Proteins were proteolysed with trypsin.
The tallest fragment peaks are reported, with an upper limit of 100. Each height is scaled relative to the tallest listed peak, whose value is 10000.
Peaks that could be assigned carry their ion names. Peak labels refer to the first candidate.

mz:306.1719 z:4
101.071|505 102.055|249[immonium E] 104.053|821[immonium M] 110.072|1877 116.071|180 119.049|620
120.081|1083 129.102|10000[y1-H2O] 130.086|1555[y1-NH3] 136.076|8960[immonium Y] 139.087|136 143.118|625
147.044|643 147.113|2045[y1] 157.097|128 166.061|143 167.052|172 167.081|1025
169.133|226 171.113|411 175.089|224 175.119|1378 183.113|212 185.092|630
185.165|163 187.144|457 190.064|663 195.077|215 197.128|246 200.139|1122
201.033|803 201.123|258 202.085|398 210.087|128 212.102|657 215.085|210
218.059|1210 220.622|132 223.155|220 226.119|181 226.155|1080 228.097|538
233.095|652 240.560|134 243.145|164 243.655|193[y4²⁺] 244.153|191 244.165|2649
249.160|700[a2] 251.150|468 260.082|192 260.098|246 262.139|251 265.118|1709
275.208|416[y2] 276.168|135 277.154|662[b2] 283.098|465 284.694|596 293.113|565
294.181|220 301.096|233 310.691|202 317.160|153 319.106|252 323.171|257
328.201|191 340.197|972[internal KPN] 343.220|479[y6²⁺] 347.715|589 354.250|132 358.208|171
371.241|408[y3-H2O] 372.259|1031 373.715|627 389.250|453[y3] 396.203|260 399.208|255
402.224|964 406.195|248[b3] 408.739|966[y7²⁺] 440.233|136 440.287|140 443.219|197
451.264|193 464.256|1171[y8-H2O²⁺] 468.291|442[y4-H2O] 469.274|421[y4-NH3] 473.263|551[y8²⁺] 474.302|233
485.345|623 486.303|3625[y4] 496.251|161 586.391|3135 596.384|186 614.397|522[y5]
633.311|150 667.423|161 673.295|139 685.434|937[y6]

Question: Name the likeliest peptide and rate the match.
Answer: LYEMAKPNKK 99%